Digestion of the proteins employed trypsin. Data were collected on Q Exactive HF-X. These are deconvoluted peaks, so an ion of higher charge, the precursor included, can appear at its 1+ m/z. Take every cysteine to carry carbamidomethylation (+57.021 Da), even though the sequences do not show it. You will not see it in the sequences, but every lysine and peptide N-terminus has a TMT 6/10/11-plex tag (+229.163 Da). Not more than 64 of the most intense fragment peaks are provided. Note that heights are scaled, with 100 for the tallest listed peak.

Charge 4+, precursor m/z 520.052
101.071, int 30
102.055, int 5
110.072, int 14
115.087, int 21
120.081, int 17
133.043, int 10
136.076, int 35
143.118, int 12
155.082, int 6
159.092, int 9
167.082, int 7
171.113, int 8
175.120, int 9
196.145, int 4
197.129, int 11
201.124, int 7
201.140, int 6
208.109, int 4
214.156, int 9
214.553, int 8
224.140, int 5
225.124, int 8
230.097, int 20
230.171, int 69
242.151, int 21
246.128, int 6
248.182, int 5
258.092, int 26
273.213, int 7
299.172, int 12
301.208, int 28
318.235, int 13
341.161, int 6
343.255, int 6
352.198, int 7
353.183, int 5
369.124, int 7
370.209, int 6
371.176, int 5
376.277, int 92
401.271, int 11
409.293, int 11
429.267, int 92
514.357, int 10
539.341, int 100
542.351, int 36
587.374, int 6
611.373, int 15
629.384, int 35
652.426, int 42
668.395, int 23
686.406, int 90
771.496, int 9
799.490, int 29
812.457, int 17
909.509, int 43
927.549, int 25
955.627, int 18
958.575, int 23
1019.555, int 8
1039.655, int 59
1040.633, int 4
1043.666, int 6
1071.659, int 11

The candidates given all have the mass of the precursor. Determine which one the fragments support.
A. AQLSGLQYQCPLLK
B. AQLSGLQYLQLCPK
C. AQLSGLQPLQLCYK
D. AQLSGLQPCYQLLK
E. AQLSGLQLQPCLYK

Choice E (AQLSGLQLQPCLYK).

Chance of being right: 0.99
Fragment assignments: 376.277 [y1]; 539.341 [y2]; 652.426 [y3]; 812.457 [y4]; 909.509 [y5]; 301.208 [b1]; 429.267 [b2]; 542.351 [b3]; 629.384 [b4]; 686.406 [b5]; 799.490 [b6]; 927.549 [b7]; 1040.633 [b8]; 611.373 [b4-H2O]; 668.395 [b5-H2O]; 273.213 [a1]; 401.271 [a2]; 514.357 [a3]; 771.496 [a6]; 143.118 [int GL-CO]; 171.113 [int GL]; 201.124 [int LS]; 214.156 [int QL-CO]; 230.097 [int PC-CO]; 242.151 [int QL]; 258.092 [int PC]; 299.172 [int GLQ]; 370.209 [int QLQ]; 371.176 [int PCL]; 101.071 [immonium Q]; 133.043 [immonium C(cam)]; 136.076 [immonium Y]; 230.171 [whole tag]